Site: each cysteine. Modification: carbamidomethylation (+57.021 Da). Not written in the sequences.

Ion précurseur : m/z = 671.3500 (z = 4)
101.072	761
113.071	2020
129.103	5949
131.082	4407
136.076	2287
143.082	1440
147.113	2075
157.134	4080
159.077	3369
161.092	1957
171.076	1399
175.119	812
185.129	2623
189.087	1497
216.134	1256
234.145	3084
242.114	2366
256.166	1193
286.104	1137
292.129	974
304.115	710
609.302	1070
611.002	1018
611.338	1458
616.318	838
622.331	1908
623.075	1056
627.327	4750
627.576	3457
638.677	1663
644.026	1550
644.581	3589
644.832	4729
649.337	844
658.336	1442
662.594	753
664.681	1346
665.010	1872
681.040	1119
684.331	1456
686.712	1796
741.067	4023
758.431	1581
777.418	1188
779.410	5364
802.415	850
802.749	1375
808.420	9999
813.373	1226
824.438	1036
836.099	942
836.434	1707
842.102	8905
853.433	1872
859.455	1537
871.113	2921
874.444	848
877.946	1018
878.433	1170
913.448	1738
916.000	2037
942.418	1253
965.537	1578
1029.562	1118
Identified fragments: 147.113: y1, 234.145: y2, 758.431: y13^2, 859.455: y15^2, 916.000: y16^2, 611.002: y16^3, 965.537: y17^2, 644.026: y17^3, 1029.562: y18^2, 686.712: y18^3, 741.067: y19^3, 779.410: y20^3, 808.420: y21^3, 842.102: y22^3, 871.113: y23^3, 159.077: b2, 129.103: y1-H2O, 216.134: y2-H2O, 242.114: b3-H2O, 131.082: a2, 161.092: internal-ST-CO, 171.076: internal-ST-H2O, 189.087: internal-ST, 286.104: internal-TSD-H2O, 292.129: internal-YQ, 304.115: internal-TSD, 101.072: immonium Q, 136.076: immonium Y, 611.338: y16^3+i
Match: ASTSDYQVISDRQTPKKDESLVSK (90%)
Formula: C113H188N32O43
Calculated monoisotopic mass: 2681.3508 Da
Matched intensity: 56%
Bond coverage: 12 of 23
Source protein: Nucleoporin NUP35 (NUP35, Q8NFH5)
Taxon: Homo sapiens

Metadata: The sample was prepared from Homo sapiens. Sample conditions: strain: K562; material: nuclear fraction; extract: total protein; method: nanoLC-MS/MS Q Exactive Plus, data-dependent. Protein digestion was performed with trypsin. The fragments were produced by HCD.